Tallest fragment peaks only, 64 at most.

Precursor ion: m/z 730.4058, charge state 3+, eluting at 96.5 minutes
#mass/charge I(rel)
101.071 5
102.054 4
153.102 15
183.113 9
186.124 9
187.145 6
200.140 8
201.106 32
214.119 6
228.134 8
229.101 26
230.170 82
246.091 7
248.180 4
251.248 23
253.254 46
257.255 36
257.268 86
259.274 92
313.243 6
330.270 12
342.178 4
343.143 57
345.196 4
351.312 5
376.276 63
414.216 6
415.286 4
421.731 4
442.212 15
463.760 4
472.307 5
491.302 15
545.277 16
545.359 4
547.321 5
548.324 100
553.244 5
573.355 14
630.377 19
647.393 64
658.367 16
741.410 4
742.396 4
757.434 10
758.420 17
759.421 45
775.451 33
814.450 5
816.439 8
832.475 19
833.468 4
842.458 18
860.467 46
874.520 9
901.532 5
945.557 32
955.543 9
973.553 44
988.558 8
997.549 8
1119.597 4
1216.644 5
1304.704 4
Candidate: TNK[+229.1629]GETLPMNVQVGDK[+229.1629]
Confidence in the match: very strong, 99%
Mods: a TMT 6/10/11-plex tag on K3 and a TMT 6/10/11-plex tag on K16
Monoisotopic mass: 2188.1927 Da
Precursor error: +1.3 ppm
Explained intensity: 66%
Backbone bonds with an ion: 13 of 15
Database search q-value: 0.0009
From protein: 10 kDa heat shock protein, mitochondrial (MGAL_10B046844, A0A8B6GRZ3)
Location: 54-69
Observed mass: 2188.196 Da
Order not shown by the fragments: T1-K3
Labelled peaks:
m/z 101.071: immonium Q
m/z 102.054: immonium E
m/z 186.124: internal NV-CO
m/z 200.140: internal VQ-CO
m/z 201.106: internal PM-CO
m/z 214.119: internal NV
m/z 228.134: internal VQ
m/z 229.101: internal PM
m/z 230.170: whole tag
m/z 246.091: internal MN
m/z 342.178: internal NVQ
m/z 343.143: internal PMN
m/z 376.276: y1
m/z 415.286: internal K[+229.1629]G
m/z 421.731: b6-H2O 2+
m/z 442.212: internal PMNV
m/z 472.307: internal NK[+229.1629]
m/z 491.302: y2
m/z 545.359: a3
m/z 548.324: y3
m/z 573.355: b3
m/z 630.377: b4
m/z 647.393: y4
m/z 741.410: b5-H2O
m/z 742.396: b5-NH3
m/z 757.434: y5-H2O
m/z 758.420: y5-NH3
m/z 759.421: b5
m/z 775.451: y5
m/z 832.475: a6
m/z 842.458: b6-H2O
m/z 860.467: b6
m/z 874.520: y6
m/z 945.557: a7
m/z 955.543: b7-H2O
m/z 973.553: b7
m/z 988.558: y7
m/z 1119.597: y8

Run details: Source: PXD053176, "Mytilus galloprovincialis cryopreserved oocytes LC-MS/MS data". Sample: Mytilus galloprovincialis. Sample conditions: material: oocytes; multiplexed conditions: seawater control, DMSO 1.5 M, ethylene glycol 1.5 M, each cryoprotectant with flash freezing or monitored slow freezing; fraction: 4. Protease for the digest: trypsin. MS used: LTQ Orbitrap Elite.